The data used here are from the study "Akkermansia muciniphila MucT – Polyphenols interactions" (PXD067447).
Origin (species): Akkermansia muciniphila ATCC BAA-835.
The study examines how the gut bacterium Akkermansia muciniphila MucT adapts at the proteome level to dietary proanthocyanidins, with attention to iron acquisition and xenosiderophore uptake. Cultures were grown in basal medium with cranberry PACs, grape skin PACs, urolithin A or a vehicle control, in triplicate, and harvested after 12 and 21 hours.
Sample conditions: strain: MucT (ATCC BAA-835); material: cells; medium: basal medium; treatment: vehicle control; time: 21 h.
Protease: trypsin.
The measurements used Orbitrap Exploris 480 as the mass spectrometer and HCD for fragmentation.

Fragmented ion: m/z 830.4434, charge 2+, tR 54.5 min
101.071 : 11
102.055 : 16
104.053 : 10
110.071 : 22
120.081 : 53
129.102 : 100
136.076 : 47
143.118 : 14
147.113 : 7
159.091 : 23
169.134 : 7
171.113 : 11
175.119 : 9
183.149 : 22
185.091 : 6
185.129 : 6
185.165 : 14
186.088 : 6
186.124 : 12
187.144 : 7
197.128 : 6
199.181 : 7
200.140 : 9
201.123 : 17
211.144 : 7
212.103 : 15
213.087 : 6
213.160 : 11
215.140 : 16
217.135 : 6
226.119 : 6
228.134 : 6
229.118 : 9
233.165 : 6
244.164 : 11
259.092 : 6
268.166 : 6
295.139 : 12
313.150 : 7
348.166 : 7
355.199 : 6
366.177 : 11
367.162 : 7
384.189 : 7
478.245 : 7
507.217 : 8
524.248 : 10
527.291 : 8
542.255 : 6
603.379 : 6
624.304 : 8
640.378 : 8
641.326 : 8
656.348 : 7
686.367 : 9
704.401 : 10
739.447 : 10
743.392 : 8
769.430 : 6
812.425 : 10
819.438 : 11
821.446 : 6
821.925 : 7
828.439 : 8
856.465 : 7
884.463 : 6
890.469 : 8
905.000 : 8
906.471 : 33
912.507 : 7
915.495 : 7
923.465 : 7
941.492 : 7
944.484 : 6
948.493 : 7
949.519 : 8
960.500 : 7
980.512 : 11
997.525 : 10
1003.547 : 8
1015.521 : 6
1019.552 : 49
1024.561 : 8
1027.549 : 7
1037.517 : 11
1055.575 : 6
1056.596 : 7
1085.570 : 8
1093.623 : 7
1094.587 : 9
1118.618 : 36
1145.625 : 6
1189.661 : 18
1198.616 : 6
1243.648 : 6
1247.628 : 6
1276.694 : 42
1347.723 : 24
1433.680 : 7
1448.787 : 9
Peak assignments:
| m/z | ion |
|---|---|
| 175.119 | y1+ +R |
| 478.245 | y4+ +TAM |
| 704.401 | y6+ +II |
| 819.438 | y7+ +D |
| 906.471 | y8+ +S |
| 1019.552 | y9+ +I |
| 1118.618 | y10+ +V |
| 1189.661 | y11+ +A |
| 1276.694 | y12+ +S |
| 1347.723 | y13+ +A |
| 1448.787 | y14+ +T |
| 212.103 | b2+ +NP |
| 313.150 | b3+ +T |
| 384.189 | b4+ +A |
| 542.255 | b6+ +SA |
| 641.326 | b7+ +V |
| 295.139 | b3-H2O+ |
| 366.177 | b4-H2O+ |
| 367.162 | b4-NH3+ |
| 524.248 | b6-H2O+ |
| 624.304 | b7-NH3+ |
| 821.446 | precursor-H2O++ |
| 821.925 | precursor-NH3++ |
| 104.053 | imm(M) |
Match: NPTASAVISDIITAMR
Est. probability: 99%
Theoretical neutral mass: 1658.8662 Da
Bond coverage: 11 of 15
Protein: Homoserine dehydrogenase (Amuc_1964, B2UNR1)
Position in protein: 309-324
Protein's organism: Akkermansia muciniphila
Observed mass: 1658.872 Da
Order not fixed by the main ion series: N1-P2, T13-M15